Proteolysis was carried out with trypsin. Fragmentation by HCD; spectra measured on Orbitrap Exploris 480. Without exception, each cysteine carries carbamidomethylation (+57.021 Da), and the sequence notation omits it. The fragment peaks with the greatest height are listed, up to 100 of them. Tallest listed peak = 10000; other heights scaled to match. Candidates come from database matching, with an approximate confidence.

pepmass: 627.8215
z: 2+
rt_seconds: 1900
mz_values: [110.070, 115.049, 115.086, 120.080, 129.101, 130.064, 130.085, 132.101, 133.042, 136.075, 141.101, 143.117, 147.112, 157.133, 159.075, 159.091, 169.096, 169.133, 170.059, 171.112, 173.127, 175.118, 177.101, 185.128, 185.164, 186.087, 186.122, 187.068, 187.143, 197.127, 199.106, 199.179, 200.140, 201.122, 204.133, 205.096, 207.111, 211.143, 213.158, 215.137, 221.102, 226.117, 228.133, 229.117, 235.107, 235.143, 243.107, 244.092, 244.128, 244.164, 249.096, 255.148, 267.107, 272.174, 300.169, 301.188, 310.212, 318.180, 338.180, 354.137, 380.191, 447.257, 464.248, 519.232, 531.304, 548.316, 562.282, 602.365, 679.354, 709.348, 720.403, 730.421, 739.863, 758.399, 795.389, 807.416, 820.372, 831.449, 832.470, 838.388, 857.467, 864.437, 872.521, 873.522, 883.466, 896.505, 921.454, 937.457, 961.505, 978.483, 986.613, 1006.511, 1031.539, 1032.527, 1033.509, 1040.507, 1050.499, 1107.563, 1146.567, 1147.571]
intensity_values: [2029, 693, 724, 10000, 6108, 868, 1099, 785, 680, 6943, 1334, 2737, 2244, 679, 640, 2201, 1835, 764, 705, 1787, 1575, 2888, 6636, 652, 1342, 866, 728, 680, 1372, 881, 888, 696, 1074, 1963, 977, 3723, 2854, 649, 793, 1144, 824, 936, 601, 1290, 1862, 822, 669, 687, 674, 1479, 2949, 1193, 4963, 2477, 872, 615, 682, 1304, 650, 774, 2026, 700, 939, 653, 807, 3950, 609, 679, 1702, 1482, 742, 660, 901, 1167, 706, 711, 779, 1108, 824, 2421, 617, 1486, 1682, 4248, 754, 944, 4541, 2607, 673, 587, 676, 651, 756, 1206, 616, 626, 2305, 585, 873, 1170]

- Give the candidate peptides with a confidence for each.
  * FGIVEFDKDGK - 99%

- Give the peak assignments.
  147.112 = y1 | 204.133 = y2 | 447.257 = y4 | 562.282 = y5 | 709.348 = y6 | 838.388 = y7 | 937.457 = y8 | 1107.563 = y10 | 205.096 = b2 | 318.180 = b3 | 129.101 = y1-H2O | 130.085 = y1-NH3 | 186.122 = y2-H2O | 820.372 = y7-H2O | 1032.527 = y9-H2O | 300.169 = b3-H2O | 177.101 = a2 | 120.080 = F immonium
Probable second peptide in the scan: GFEGGQMPLYR (2+, m/z 627.80): 175.118 = y1 | 338.180 = y2 | 548.316 = y4 | 679.354 = y5 | 807.416 = y6 | 864.437 = y7 | 921.454 = y8 | 1050.499 = y9